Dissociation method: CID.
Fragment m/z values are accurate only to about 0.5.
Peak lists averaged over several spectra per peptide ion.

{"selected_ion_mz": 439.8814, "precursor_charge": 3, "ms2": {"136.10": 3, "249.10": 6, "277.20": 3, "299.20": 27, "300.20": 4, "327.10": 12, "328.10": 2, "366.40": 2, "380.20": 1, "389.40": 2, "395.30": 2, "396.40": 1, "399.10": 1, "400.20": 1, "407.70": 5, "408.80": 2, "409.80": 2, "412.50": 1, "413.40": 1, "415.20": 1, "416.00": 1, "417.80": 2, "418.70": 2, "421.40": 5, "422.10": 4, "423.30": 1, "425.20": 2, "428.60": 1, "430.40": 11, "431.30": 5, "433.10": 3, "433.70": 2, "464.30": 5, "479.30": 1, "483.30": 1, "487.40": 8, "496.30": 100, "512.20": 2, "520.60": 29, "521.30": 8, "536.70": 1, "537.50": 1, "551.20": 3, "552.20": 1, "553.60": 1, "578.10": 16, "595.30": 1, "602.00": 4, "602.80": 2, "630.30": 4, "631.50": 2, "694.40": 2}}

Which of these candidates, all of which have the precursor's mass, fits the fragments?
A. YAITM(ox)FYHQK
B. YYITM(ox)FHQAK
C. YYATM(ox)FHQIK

The answer is B. Matched b and y fragment ions: 2 for A, 7 for B and 4 for C.

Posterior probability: 99%
Assigned peaks: a2 at 299.20, b2 at 327.10, y6^2 at 389.40, y8^2 at 496.30, y9^2 at 578.10, y5 at 630.30